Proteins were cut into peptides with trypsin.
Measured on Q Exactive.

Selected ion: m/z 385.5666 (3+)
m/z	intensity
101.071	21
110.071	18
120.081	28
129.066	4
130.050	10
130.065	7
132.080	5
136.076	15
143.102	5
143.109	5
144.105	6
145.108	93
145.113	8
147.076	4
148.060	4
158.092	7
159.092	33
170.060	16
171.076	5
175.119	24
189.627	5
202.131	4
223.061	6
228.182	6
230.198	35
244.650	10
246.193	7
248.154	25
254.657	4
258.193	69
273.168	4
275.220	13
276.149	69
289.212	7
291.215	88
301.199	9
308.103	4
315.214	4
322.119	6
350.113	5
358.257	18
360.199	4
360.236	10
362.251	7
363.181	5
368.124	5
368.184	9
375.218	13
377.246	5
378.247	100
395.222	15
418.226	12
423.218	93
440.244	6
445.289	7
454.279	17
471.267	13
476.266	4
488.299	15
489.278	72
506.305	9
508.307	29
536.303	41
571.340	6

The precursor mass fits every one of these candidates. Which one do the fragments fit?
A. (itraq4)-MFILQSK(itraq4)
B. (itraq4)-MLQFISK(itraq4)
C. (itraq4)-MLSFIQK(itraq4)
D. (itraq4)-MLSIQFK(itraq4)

Option A.

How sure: 95%
Peak identities: y1 at 291.215 | y2 at 378.247 | y2++ at 189.627 | y3 at 506.305 | b1 at 276.149 | b2 at 423.218 | b3 at 536.303 | y2-H2O at 360.236 | y3-H2O at 488.299 | y3-NH3 at 489.278 | y3-H2O++ at 244.650 | a1 at 248.154 | a2 at 395.222 | a3 at 508.307 | imm Q at 101.071 | imm F at 120.081 | cleaved tag at 145.108